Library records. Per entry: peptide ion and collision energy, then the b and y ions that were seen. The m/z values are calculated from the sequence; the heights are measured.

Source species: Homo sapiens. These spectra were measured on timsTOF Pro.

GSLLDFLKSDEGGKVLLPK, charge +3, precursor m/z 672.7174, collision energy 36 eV
258.145 53 b3+
635.872 100 y12++
692.414 50 y13++
823.462 54 y15++
880.004 77 y16++
1142.642 53 y11+

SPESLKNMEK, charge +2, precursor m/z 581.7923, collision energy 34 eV
314.135 77 b3+
401.167 38 b4+
407.196 24 y3+
521.239 60 y4+
642.346 40 b6+
649.334 44 y5+
756.389 52 b7+
762.418 32 y6+
849.450 100 y7+
978.492 41 y8+
1016.472 34 b9+
1075.545 38 y9+

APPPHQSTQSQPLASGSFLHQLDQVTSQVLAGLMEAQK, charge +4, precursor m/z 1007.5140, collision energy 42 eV
275.171 16 y2+
346.208 18 y3+
472.733 2 b9++
475.251 15 y4+
480.763 25 y9++
500.262 7 b5+
530.297 2 y10++
580.278 28 b11++
606.292 49 y5+
628.320 17 b6+
628.805 26 b12++
637.842 22 y12++
685.347 27 b13++
688.366 12 y13++
719.376 9 y6+
720.865 38 b14++
764.381 2 b15++
776.397 100 y7+
816.400 4 b8+
836.408 19 b17++
847.434 87 y8+
944.458 23 b9+
960.518 54 y9+
1031.490 15 b10+
1048.544 13 y19++
1059.587 10 y10+
1099.043 17 b21++
1155.585 10 b22++
1159.549 12 b11+
1187.645 10 y11+
1213.098 18 b23++
1222.136 16 y22++
1250.647 10 y23++
1277.128 11 b24++
1294.163 18 y24++
1326.662 36 b25++
1329.681 17 y25++
1369.686 17 b13+
1375.725 5 y13+
1420.702 17 b27++
1434.750 12 y27++
1474.793 3 y14+
1484.731 8 b28++

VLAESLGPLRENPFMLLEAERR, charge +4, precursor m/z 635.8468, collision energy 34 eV
531.300 83 y4+
631.340 73 y10++
660.342 66 y5+
773.426 72 y6+
886.510 100 y7+
1017.551 81 y8+
1105.580 66 b20++

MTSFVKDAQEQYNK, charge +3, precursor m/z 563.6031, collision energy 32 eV
261.156 43 y2+
424.219 57 y3+
562.273 64 y9++
611.807 45 y10++
681.320 46 y5+
685.341 8 y11++
728.857 100 y12++
779.381 64 y13++
809.379 50 y6+
809.386 55 b7+
995.443 60 y8+
1123.538 25 y9+
1222.606 19 y10+

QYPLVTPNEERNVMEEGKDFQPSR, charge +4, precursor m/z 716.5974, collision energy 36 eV
292.129 48 b2+
634.331 23 y5+
721.357 100 b12++
749.358 62 y6+
911.431 37 y15++
1032.974 29 y17++
1081.500 56 y18++
1132.024 16 y19++
1181.558 30 y20++
1238.100 43 y21++

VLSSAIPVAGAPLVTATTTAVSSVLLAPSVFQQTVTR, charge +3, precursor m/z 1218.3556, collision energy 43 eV
276.167 23 y2+
300.192 21 b3+
375.235 16 y3+
440.238 19 y7++
458.261 39 b5+
476.283 19 y4+
571.345 100 b6+
581.814 33 y10++
604.341 16 y5+
617.333 18 y11++
668.398 5 b7+
730.417 22 y13++
732.400 2 y6+
767.466 11 b8+
779.951 17 y14++
838.503 36 b9+
866.983 28 y16++
879.468 13 y7+
895.525 15 b10+
966.562 28 b11+
978.537 10 y8+
1065.569 19 y9+
1162.621 98 y10+
1176.699 16 b13+
1233.659 44 y11+
1275.767 13 b14+
1346.743 16 y12+
1376.815 8 b15+
1459.827 27 y13+
1541.861 10 y31++
1558.895 20 y14+

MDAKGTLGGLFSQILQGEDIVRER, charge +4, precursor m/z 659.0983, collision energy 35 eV
487.257 76 y8++
551.286 57 y9++
589.797 22 b12++
604.276 47 b6+
607.828 61 y10++
664.370 73 y11++
672.415 60 y5+
728.399 18 y12++
771.915 100 y13++
787.442 48 y6+
831.403 78 b9+
845.450 78 y14++
916.485 49 y7+
973.506 29 y8+
1101.565 33 y9+